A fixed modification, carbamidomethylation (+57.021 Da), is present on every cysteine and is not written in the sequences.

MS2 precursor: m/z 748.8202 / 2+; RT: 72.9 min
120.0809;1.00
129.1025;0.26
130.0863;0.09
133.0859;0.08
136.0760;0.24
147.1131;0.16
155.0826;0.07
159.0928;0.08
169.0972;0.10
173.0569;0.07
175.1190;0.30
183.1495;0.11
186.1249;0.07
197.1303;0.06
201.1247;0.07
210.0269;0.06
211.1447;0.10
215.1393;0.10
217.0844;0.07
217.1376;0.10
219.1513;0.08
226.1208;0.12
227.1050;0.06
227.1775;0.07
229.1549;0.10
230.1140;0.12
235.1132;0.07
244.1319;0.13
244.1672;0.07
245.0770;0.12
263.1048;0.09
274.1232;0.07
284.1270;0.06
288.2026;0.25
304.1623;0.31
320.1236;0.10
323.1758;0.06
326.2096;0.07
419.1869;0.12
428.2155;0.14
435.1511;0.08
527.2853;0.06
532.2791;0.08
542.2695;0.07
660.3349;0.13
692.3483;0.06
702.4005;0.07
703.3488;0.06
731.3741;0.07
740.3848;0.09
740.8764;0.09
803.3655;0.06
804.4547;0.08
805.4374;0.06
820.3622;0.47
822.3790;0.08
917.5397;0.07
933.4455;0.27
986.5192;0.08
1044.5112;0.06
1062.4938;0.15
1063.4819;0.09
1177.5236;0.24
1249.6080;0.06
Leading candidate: DGFDELCQLDER (secure)
Mods: only the fixed ones
Chemical formula: C61H93N17O25S
Monoisotopic mass: 1495.6249 Da
Precursor error: +0.6 ppm
Share of listed intensity explained: 46%
Bond coverage: 10 of 11
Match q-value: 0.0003
Observed mass: 1495.626 Da
Stretches of unproven order: D1-G2
Fragment assignments:
Imm-F: 120.0809
y6: 820.3622
y2: 304.1623
y1: 175.1190
y7: 933.4455
y9: 1177.5236
y8: 1062.4938
y5: 660.3349
DE internal: 245.0770
y3: 419.1869
b3: 320.1236
FD internal: 263.1048
b4: 435.1511
y4: 532.2791
b2: 173.0569
DE-28 internal: 217.0844
LC internal: 274.1232

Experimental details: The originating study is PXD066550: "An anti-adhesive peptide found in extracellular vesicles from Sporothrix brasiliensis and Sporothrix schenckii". Organism: Sporothrix sp. Protein cleavage by trypsin. The fragmentation method was HCD, and the measurements were made on Orbitrap Exploris 480.